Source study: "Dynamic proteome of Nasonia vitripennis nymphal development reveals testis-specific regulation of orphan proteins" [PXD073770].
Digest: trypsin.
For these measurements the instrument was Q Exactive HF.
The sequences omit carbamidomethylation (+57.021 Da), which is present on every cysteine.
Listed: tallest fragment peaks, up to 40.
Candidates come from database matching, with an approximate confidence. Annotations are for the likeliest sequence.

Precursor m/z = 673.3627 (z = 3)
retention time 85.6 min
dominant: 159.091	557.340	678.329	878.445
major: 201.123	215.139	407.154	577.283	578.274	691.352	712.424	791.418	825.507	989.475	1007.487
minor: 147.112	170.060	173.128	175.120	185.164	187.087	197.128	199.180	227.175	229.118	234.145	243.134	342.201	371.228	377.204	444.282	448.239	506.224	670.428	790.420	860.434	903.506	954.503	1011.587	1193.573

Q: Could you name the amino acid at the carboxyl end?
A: Lysine, written K.

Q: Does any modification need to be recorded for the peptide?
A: No, none to report.

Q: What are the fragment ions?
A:
147.112  y1 +K
377.204  y3 +TE
448.239  y4 +A
577.283  y5 +E
678.329  y6 +T
791.418  y7 +L
878.445  y8 +S
1007.487  y9 +E
1193.573  y10 +W
371.228  b3 +IKE
712.424  b6 +IVE
825.507  b7 +L
1011.587  b8 +W
860.434  y8-H2O
989.475  y9-H2O
234.145  b4-NH3++
173.128  int(SL-CO)
197.128  int(LT-H2O)
201.123  int(SL)
215.139  int(LT)
229.118  int(VE)
243.134  int(EI)
342.201  int(EIV)
159.091  imm. W

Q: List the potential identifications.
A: IKEIVELWESLTEATEK 98%